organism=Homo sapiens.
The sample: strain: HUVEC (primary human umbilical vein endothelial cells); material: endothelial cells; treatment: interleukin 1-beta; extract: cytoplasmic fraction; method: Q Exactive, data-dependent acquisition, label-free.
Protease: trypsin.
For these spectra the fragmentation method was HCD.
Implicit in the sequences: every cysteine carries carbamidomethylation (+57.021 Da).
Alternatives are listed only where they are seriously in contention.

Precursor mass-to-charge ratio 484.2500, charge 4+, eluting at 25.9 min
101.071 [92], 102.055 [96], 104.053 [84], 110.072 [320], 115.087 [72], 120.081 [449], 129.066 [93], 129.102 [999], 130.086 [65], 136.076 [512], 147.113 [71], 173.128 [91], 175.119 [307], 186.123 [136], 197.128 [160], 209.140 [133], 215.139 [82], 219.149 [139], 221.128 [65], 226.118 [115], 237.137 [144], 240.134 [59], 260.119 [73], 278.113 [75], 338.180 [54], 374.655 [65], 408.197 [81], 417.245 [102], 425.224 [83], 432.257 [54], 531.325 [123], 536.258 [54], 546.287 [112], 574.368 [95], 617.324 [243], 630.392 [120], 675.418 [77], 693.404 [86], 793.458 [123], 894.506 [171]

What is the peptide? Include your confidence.
HVGNQQYNVTYVVKER (strong, 90%)

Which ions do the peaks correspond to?
175.12	y1
432.26	y3
531.33	y4
630.39	y5
793.46	y6
894.51	y7
425.22	y14^4
237.14	b2
408.20	b4
536.26	b5
260.12	b5-17^2
209.14	a2
101.07	immonium Q
102.06	immonium E
110.07	immonium H
136.08	immonium Y